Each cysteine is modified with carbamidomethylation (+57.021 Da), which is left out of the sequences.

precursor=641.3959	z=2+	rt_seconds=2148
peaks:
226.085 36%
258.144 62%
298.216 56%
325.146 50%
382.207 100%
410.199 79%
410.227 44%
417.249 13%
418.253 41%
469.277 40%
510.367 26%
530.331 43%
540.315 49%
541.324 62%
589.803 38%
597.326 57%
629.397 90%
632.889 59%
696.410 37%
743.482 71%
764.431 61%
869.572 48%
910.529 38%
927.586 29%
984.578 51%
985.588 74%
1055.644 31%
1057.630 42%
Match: IIAGNALVIAAQK
Chance of being right: 99%
Alternative assignments: none
Modified residues: none
Formula: C58H104N16O16
Precursor mass error: -3.4 ppm
Share of listed intensity explained: 35%
Backbone bonds with an ion: 6 of 12
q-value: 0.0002
Protein: ModeA, molybdenum ABC transporter, periplasmic molybdenum-binding protein (modA, Q579Z5)
Location: 100-112
Precursor neutral mass: 1280.777 Da
Stretches of unproven order: I1-A3, G4-N5, A10-K13
Marked peaks:
258.144,y2-NH3
298.216,b3
417.249,y4
469.277,b5
530.331,y5
540.315,b6
629.397,y6
632.889,p-NH3(2+)
910.529,y9-NH3
984.578,y10

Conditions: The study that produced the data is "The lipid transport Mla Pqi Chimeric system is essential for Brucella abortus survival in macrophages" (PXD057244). The sample derives from Brucella abortus. Recorded for this sample: material: cell lysate; extract: Strep-tag affinity pull-down of MpcA (MagStrep XT beads). Protein cleavage by trypsin. The mass spectrometer used for acquisition was timsTOF Pro.